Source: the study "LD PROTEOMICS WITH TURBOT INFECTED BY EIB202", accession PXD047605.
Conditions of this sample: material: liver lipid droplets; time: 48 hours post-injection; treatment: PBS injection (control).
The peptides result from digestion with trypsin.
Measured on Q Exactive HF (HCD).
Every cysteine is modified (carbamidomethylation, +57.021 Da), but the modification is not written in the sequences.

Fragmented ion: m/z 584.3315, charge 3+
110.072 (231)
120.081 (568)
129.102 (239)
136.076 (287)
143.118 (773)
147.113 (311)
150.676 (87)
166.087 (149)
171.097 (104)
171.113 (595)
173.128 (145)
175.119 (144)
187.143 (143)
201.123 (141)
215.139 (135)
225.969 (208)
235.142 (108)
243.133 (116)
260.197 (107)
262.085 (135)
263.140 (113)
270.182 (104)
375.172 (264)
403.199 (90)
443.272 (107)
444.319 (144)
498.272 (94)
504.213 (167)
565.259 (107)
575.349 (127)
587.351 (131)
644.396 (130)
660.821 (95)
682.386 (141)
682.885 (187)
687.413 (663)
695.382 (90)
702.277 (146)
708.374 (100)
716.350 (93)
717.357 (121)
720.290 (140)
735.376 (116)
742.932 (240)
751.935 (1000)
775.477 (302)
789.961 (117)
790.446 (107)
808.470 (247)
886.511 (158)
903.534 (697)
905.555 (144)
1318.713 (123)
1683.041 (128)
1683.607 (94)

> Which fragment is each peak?
147.113: y_1+; 260.197: y_2+; 187.143: y_3++; 444.319: y_4+; 775.477: y_7+; 903.534: y_8+; 171.113: b_2+; 270.182: b_3+; 735.376: b_7+; 129.102: y_1-H2O+; 886.511: y_8-NH3+; 443.272: y_8-H2O++; 717.357: b_7-H2O+; 143.118: a_2+; 403.199: internal-SIMA; 136.076: imm Y

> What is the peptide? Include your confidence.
{"AVVYSNTIQSIMAIIK": "very high"}

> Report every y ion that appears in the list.
y1, y2, y3, y4, y7 and y8.

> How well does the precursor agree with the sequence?
The mass error is +1.6 ppm, as the calculated m/z is 584.3306.

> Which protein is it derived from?
Guanine nucleotide-binding protein G(i) subunit alpha-2 (LOC118309080, A0A8D3BM55), residues 96 to 111 (other genes whose proteins hold it: 1).